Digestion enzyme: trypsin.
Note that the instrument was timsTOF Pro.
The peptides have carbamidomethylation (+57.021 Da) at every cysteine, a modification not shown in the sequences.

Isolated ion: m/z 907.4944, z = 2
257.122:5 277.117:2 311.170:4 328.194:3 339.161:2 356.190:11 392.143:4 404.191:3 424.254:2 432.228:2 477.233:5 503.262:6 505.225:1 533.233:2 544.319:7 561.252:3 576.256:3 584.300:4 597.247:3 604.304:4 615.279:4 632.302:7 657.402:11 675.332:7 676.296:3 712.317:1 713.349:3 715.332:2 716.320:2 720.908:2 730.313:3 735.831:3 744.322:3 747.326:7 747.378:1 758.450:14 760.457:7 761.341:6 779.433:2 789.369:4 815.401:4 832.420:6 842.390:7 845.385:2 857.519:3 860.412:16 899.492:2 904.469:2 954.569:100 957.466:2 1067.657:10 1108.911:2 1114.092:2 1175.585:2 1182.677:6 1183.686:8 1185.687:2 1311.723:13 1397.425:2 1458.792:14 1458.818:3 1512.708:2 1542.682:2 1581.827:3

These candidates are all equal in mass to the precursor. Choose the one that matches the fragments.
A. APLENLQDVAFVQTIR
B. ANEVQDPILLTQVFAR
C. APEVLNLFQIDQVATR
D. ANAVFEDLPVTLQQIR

Answer: D, ANAVFEDLPVTLQQIR. Counting the matched b and y ions gives 0 for A, 0 for B, 0 for C and 17 for D.

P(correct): 99%
Fragment annotation: 257.122 (b3); 277.117 (internal FE); 328.194 (a4); 356.190 (b4); 392.143 (internal FED); 503.262 (b5); 505.225 (internal FEDL); 544.319 (y4); 604.304 (a6); 615.279 (b6-NH3); 632.302 (b6); 657.402 (y5); 747.326 (b7); 758.450 (y6); 779.433 (y13++); 832.420 (a8); 857.519 (y7); 860.412 (b8); 954.569 (y8); 957.466 (b9); 1067.657 (y9); 1182.677 (y10); 1183.686 (y10 M+1); 1311.723 (y11); 1458.792 (y12)